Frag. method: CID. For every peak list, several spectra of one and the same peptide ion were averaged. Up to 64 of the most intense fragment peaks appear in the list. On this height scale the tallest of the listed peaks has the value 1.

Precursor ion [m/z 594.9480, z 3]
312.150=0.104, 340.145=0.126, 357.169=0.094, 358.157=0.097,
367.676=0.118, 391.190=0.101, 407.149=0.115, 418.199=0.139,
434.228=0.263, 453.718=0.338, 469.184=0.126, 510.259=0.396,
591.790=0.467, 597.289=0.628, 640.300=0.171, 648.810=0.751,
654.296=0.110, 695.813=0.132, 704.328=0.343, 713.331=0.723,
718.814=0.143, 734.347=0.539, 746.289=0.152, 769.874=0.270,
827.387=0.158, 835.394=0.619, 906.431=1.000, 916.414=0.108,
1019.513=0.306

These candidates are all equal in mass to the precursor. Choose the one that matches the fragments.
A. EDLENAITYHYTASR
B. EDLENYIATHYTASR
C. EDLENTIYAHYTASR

Best fit: B

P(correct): 99%
Peak annotations: y8 = 906.431; y11 2+ = 648.810; y12 2+ = 713.331; y5 = 597.289; y7 = 835.394; y6 = 734.347; y10 2+ = 591.790; y9 2+ = 510.259; y12-H2O 2+ = 704.328; y8 2+ = 453.718; y9 = 1019.513; y13 2+ = 769.874; y4 = 434.228; y11-NH3 2+ = 640.300; y14 2+ = 827.387; b6-H2O = 746.289; y7 2+ = 418.199; b3-H2O = 340.145; b4-H2O = 469.184; y6 2+ = 367.676; ENY internal = 407.149; NYI internal = 391.190; b3 = 358.157; LEN internal = 357.169